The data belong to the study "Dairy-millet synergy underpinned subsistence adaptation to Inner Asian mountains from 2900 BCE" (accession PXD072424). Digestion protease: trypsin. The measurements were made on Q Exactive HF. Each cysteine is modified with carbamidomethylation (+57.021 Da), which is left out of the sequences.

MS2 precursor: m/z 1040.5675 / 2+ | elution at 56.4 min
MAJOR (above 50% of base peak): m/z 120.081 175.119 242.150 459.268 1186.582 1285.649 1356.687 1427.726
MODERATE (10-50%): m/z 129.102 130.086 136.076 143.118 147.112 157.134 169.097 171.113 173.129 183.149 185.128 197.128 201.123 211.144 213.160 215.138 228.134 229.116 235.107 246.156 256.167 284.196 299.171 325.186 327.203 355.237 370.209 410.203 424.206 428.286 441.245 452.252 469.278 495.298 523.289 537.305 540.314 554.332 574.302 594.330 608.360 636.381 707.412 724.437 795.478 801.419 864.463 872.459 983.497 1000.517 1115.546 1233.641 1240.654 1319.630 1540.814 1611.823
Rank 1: VAALNALAAVADQAGGLDNVAR
Match probability: 99%
Modifications: none; Chemical formula: C88H150N28O30; Precursor error: +6.3 ppm; Matched intensity: 64%; Bond coverage: 16 of 21; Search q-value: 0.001; Precursor neutral mass: 2079.120 Da; Residues the ladder does not order: V1-A2, G15-D18, N19-V20
Peak identities:
a2: 143.118
int AL-CO: 157.134
b2: 171.113
y1: 175.119
int AL: 185.128
int LD-CO: 201.123
int LN: 228.134
int LD: 229.116
b3: 242.150
y2: 246.156
int AAL: 256.167
int ALN: 299.171
int ALAA: 327.203
b4: 355.237
int AALN: 370.209
b5-NH3: 452.252
y4: 459.268
b5: 469.278
b6-NH3: 523.289
b6: 540.314
b8-NH3: 707.412
b8: 724.437
b9: 795.478
y8: 801.419
y9: 872.459
y10-NH3: 983.497
y10: 1000.517
y11: 1115.546
y12: 1186.582
y13: 1285.649
y14: 1356.687
y15: 1427.726
y16: 1540.814